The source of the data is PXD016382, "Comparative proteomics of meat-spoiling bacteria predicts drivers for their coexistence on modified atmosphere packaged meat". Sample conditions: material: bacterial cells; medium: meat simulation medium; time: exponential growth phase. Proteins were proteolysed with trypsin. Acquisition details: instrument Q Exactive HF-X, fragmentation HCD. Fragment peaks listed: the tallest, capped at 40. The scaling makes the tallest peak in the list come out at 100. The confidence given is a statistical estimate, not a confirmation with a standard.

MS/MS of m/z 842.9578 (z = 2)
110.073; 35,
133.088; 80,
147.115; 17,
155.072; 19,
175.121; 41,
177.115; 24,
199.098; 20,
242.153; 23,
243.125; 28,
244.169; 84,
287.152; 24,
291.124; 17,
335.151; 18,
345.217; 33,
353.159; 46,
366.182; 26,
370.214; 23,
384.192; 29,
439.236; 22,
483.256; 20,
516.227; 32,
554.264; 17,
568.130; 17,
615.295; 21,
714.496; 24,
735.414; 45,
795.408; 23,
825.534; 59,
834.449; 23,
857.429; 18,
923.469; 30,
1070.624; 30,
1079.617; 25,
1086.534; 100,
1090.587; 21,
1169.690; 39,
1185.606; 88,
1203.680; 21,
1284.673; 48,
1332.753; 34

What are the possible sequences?
NTHYVELIQEITPK - 0.99

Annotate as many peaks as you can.
147.115: y1; 244.169: y2; 345.217: y3; 1070.624: y9; 1169.690: y10; 1332.753: y11; 735.414: y12 2+; 353.159: b3; 516.227: b4; 615.295: b5; 857.429: b7; 335.151: b3-H2O; 834.449: p-NH3 2+; 110.073: Imm-H
Another precursor seems to contribute: GSVSAVVYQQLDYTR [z=2] - 175.121: y1; 439.236: y3; 554.264: y4; 795.408: y6; 923.469: y7; 1086.534: y8; 1185.606: y9; 1284.673: y10